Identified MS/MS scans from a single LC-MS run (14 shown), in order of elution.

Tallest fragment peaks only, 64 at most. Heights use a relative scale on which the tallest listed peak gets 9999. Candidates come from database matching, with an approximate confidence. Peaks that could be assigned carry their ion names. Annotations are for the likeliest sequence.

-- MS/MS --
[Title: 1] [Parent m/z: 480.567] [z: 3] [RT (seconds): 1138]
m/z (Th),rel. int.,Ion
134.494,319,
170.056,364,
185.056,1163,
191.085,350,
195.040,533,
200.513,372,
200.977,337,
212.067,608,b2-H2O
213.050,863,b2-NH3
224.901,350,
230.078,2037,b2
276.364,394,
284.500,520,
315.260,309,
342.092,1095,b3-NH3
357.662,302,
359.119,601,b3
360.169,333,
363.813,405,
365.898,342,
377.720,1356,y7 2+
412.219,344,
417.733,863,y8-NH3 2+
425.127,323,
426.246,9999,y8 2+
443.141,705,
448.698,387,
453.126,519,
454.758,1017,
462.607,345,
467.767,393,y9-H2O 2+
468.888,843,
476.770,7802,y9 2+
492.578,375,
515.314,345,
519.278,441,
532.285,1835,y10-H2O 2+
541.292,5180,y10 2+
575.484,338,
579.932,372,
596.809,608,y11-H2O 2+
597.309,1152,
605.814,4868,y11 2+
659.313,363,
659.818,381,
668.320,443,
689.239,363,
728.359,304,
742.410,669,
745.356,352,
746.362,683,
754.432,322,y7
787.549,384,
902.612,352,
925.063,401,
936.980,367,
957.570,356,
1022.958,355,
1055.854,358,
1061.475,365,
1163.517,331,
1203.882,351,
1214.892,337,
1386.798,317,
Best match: DNEETPPSARPAR
Assignment confidence: high
Calculated monoisotopic mass: 1438.6801 Da; Bond coverage: 5 of 12

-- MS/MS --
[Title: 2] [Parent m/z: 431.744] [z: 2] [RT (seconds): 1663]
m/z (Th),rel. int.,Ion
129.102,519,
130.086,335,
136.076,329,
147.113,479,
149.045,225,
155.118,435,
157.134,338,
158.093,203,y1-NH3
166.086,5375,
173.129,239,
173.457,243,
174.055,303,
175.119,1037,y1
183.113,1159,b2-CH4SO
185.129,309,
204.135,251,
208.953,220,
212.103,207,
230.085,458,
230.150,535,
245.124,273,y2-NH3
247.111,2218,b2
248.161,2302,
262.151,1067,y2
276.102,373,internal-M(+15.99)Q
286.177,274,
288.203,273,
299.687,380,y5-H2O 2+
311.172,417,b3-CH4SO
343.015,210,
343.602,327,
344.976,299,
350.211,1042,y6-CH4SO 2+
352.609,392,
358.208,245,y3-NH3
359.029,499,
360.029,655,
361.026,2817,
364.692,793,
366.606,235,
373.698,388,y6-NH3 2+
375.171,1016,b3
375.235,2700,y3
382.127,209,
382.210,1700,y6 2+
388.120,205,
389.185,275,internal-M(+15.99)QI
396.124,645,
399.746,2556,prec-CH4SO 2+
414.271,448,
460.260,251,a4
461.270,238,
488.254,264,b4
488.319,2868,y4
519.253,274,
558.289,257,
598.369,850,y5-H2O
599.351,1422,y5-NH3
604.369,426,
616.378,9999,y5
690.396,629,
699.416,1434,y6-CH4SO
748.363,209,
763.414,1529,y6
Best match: VM(+15.99)QILSR
Assignment confidence: high
Calculated monoisotopic mass: 861.4742 Da; Bond coverage: 6 of 6

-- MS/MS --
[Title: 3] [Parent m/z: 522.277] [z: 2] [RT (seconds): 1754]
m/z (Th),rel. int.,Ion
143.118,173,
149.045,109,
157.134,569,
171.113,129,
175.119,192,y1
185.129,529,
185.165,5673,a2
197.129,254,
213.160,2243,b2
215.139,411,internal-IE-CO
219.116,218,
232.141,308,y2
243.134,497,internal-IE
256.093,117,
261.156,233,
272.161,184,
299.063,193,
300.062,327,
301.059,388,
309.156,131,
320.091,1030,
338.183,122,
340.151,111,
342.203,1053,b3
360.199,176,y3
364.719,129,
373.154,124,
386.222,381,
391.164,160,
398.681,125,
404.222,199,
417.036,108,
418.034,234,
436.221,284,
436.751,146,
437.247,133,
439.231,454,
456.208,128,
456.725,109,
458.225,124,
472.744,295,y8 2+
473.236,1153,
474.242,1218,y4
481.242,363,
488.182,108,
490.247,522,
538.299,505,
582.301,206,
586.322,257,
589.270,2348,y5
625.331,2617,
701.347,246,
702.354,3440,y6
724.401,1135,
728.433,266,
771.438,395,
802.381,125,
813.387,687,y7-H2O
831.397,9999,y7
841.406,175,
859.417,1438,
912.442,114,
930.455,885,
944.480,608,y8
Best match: VIEIDNQGR
Assignment confidence: very high
Calculated monoisotopic mass: 1042.5407 Da; Bond coverage: 8 of 8

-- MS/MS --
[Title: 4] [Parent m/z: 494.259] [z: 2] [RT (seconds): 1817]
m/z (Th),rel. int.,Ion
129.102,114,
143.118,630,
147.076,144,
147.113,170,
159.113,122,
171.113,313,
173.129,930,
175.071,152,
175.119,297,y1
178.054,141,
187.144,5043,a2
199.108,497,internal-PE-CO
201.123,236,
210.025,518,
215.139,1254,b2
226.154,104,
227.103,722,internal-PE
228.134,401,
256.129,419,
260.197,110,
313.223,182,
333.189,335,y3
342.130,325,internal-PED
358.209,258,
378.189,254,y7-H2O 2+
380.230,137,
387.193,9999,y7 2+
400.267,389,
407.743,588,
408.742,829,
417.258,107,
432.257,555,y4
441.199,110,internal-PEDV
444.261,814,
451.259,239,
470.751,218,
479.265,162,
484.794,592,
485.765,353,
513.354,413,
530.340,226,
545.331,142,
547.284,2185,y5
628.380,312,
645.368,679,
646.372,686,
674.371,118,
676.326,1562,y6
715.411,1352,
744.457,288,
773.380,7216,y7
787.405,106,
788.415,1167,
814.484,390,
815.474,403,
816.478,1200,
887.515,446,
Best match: TLPEDVSAR
Assignment confidence: very high
Calculated monoisotopic mass: 986.5033 Da; Bond coverage: 6 of 8
Probably co-isolated: VAGIDINRK (2+), giving y1 147.113, b2 171.113, b3 228.134, y3 417.258, y4 530.340, y5 645.368, y7 815.474

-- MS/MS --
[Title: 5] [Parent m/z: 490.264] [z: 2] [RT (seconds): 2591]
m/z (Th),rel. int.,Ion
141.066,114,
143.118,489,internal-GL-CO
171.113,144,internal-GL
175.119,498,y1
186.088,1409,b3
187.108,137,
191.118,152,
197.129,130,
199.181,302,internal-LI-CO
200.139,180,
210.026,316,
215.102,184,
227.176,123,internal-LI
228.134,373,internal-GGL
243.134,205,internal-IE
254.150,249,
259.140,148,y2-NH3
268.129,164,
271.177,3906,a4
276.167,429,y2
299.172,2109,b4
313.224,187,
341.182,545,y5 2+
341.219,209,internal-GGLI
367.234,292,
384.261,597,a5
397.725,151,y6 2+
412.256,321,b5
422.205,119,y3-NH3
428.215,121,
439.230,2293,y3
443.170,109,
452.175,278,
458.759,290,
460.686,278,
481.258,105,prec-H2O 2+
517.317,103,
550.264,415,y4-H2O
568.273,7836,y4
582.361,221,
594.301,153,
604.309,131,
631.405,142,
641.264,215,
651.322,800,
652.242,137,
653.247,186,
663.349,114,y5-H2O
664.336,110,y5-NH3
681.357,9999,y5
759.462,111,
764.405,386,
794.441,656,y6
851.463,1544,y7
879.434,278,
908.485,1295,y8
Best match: AGGLIEYTR
Assignment confidence: very high
Calculated monoisotopic mass: 978.5134 Da; Bond coverage: 8 of 8

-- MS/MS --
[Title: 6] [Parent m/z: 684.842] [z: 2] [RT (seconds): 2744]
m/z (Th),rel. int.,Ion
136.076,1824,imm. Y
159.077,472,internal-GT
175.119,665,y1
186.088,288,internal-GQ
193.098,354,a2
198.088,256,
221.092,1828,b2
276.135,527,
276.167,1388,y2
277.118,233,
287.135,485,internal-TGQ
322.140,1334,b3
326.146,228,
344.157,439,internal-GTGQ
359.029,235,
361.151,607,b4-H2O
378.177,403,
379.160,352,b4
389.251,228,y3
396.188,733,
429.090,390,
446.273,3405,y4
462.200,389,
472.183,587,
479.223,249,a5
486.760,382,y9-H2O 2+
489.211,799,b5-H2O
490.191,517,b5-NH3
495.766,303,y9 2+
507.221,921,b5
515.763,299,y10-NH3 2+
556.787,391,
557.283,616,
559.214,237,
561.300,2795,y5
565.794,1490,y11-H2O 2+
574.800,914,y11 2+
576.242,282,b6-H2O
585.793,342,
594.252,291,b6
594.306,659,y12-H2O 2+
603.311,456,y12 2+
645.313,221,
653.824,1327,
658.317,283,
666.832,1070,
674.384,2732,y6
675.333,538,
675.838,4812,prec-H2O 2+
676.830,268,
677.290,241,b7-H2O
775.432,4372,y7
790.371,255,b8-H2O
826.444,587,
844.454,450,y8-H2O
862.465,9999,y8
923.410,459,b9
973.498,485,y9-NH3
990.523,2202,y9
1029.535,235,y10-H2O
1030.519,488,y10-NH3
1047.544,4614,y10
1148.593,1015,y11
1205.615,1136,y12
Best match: YGTGQSTLDGITR
Assignment confidence: very high
Calculated monoisotopic mass: 1367.6681 Da; Bond coverage: 12 of 12

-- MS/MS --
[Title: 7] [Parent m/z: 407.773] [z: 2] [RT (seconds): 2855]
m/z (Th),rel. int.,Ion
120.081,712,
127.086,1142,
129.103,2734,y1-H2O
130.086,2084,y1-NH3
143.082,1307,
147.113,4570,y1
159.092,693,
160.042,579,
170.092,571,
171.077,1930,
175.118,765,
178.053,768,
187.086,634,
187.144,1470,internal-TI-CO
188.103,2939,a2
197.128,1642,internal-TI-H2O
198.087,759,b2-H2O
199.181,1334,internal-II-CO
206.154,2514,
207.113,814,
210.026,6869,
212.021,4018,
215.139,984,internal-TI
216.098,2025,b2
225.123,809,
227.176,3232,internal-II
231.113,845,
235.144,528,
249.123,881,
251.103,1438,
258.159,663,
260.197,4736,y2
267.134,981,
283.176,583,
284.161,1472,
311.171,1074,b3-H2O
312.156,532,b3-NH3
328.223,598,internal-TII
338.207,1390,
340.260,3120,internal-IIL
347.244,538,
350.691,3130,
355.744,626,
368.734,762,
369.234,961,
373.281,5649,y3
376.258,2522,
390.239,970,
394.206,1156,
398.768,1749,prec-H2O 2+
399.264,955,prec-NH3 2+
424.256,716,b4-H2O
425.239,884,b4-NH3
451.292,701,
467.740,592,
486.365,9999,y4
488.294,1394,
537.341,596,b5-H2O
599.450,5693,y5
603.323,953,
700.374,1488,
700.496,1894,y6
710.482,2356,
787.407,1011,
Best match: NTIILIK
Assignment confidence: very high
Calculated monoisotopic mass: 813.5324 Da; Bond coverage: 6 of 6
Probably co-isolated: VWFSPDKANR (3+), giving y1 175.118, y4 488.294, y5 603.323, y6 700.374, y7 787.407

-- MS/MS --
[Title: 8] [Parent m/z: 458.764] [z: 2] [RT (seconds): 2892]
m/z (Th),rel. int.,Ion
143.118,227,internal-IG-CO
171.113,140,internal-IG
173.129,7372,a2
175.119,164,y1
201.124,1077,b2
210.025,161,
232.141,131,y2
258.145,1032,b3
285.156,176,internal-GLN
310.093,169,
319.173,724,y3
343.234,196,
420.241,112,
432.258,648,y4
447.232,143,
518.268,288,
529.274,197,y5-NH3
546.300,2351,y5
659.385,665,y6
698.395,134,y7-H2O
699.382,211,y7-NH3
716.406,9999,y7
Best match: SIGLNLSGR
Assignment confidence: very high
Calculated monoisotopic mass: 915.5138 Da; Bond coverage: 7 of 8

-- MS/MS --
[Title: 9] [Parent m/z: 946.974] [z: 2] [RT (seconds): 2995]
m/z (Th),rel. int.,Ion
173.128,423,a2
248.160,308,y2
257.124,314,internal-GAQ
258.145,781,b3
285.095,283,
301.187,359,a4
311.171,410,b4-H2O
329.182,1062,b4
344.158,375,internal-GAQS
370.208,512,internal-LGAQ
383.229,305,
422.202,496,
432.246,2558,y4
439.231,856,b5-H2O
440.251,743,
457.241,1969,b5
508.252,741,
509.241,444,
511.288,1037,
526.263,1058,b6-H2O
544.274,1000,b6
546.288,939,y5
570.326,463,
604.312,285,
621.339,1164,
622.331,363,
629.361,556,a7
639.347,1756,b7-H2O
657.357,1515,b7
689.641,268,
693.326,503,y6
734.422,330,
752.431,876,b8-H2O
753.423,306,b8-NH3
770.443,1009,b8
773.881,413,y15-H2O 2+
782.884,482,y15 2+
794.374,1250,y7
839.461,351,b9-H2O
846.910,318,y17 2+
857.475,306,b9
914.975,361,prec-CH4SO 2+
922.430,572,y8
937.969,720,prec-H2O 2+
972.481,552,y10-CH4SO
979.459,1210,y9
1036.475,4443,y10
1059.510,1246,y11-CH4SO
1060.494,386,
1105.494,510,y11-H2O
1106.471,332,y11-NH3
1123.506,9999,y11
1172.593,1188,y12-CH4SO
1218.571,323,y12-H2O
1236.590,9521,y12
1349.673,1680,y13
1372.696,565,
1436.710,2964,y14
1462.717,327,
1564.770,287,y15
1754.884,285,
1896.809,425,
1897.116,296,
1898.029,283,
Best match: SLGAQSIISGGQTM(+15.99)NPSTK
Assignment confidence: very high
Calculated monoisotopic mass: 1891.9309 Da; Bond coverage: 15 of 18

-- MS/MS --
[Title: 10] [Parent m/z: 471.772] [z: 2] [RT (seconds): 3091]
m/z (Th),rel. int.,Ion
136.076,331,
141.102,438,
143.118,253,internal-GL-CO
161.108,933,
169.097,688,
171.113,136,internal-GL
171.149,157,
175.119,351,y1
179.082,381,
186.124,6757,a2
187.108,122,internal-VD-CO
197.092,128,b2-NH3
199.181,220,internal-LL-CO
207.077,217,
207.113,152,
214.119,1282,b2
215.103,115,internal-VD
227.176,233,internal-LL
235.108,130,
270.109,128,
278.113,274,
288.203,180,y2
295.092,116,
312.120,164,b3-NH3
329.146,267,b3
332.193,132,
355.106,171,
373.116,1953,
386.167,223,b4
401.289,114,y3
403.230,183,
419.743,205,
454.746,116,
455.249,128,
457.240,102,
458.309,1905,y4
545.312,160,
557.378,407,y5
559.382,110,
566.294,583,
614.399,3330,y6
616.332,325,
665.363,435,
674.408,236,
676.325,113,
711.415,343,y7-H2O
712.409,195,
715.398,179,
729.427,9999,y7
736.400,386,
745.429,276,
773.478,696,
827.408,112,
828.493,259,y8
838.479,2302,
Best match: NVDGVGLLR
Assignment confidence: very high
Calculated monoisotopic mass: 941.5294 Da; Bond coverage: 8 of 8

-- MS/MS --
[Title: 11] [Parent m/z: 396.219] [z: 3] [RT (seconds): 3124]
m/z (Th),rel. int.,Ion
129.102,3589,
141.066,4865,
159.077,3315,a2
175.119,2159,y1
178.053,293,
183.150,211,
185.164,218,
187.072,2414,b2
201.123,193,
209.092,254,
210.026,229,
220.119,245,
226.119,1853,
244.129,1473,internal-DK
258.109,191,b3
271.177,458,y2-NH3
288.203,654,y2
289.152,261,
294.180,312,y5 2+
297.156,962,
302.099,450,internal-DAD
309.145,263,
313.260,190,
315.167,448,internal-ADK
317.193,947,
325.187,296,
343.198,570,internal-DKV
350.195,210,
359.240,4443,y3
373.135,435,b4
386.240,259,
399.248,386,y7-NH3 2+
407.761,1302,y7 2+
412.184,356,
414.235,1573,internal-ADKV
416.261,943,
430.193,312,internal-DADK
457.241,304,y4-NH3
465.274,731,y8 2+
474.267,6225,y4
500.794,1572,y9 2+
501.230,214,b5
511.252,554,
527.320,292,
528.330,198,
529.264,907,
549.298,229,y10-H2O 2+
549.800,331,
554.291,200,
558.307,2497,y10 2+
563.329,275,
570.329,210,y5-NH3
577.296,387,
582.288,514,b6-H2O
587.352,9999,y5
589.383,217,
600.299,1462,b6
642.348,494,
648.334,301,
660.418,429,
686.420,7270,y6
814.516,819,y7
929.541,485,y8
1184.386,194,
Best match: ADADKVIDALR
Assignment confidence: very high
Calculated monoisotopic mass: 1185.6354 Da; Bond coverage: 10 of 10

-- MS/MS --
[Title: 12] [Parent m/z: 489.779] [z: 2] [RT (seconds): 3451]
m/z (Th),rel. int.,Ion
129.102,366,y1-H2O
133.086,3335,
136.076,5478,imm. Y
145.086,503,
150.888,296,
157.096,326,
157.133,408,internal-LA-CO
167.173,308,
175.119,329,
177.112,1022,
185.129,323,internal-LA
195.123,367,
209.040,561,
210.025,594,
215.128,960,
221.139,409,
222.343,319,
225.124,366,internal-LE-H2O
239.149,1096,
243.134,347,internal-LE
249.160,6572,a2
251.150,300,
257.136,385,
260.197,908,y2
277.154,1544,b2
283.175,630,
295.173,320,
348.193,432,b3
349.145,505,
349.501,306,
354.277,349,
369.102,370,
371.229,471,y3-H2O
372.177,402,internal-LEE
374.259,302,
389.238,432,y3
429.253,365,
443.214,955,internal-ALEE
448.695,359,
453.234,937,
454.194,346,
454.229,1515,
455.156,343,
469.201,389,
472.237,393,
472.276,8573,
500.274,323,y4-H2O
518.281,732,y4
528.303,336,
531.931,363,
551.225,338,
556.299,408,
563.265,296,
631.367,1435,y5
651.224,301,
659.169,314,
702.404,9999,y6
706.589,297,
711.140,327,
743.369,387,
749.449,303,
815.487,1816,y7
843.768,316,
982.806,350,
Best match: YLALEEIK
Assignment confidence: very high
Calculated monoisotopic mass: 977.5433 Da; Bond coverage: 6 of 7

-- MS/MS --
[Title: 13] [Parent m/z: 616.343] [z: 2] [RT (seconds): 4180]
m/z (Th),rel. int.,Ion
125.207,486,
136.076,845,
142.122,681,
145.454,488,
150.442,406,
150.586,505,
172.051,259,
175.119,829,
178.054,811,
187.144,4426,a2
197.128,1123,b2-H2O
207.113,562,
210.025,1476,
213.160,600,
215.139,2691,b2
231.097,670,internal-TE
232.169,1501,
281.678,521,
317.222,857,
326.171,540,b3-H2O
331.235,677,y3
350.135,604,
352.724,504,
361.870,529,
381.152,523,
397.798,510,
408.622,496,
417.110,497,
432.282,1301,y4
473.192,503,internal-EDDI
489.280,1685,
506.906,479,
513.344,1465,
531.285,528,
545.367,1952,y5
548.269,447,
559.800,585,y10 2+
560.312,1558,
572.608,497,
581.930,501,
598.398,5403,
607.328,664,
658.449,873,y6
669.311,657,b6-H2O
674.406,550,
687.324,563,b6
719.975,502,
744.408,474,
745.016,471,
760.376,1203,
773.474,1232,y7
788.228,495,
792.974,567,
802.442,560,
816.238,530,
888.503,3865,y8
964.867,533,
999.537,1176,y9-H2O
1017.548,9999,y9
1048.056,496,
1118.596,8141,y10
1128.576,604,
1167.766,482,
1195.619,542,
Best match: ITEDDIITLAK
Assignment confidence: very high
Calculated monoisotopic mass: 1230.6707 Da; Bond coverage: 8 of 10

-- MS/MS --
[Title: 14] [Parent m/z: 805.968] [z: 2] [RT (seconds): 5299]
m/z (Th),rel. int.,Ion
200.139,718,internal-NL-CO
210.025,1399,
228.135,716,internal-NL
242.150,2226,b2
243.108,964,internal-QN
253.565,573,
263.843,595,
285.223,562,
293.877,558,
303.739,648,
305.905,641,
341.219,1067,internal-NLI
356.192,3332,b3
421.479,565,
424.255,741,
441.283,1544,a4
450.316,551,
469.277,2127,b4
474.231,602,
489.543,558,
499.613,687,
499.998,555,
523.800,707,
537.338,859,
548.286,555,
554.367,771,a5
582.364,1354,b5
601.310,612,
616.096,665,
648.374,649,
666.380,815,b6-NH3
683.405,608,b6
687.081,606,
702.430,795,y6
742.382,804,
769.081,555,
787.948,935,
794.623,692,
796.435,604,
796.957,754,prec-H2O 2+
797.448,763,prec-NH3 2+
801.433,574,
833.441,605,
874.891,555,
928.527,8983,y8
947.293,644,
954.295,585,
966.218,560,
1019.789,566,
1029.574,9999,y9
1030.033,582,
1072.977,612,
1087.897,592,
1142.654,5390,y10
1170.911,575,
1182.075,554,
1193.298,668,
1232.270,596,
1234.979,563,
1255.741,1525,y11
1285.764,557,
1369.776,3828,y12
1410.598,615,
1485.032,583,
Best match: LQNLITPEFGPLIR
Assignment confidence: high
Calculated monoisotopic mass: 1609.9192 Da; Bond coverage: 6 of 13

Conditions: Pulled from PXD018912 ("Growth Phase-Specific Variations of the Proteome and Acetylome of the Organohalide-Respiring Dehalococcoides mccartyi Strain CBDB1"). The origin of the sample is Dehalococcoides mccartyi CBDB1. The study examines how the proteome and the lysine acetylome of the organohalide-respiring bacterium Dehalococcoides mccartyi strain CBDB1 change across growth phases when it grows on 1,2,3-trichlorobenzene. Triplicate cultures were harvested in exponential and stationary phase. A second experiment also covered the inoculum and a control culture without electron acceptor, alongside transcript quantification of reductive dehalogenase genes. Conditions of this sample: strain: CBDB1; material: cells; medium: carbonate-buffered synthetic medium with acetate, hydrogen and 1,2,3-trichlorobenzene. The protease used was trypsin.